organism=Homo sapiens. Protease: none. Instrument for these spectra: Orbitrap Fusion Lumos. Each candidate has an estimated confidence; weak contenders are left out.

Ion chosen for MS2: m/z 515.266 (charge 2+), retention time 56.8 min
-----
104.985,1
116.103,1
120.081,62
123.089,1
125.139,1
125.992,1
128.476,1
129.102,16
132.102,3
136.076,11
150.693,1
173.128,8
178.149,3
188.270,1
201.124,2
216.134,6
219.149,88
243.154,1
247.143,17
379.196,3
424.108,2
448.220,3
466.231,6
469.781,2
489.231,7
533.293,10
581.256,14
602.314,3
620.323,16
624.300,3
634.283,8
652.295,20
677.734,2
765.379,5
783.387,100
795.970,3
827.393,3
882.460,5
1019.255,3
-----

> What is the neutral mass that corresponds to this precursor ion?
1028.517 Da, where the mass equals 2 times (m/z − 1.00728).

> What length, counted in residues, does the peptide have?
The peptide is 9 residues long.

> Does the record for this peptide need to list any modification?
The answer is no.

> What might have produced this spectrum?
1. FVYSKSDAL | 99%

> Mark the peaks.
120.081 [immonium F] | 132.102 [y(1)] | 136.076 [immonium Y] | 216.134 [int. SK] | 219.149 [a(2)] | 247.143 [b(2)] | 379.196 [int. YSK] | 466.231 [int. YSKS] | 533.293 [y(5)] | 602.314 [y(6)-H2O] | 620.323 [y(6)] | 765.379 [y(7)-H2O] | 783.387 [y(7)] | 827.393 [b(7)] | 882.460 [y(8)]

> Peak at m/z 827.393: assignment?
That peak, m/z 827.393, is b(7): the first 7 residues (FVYSKSD), charge 1+.

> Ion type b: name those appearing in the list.
b2 and b7.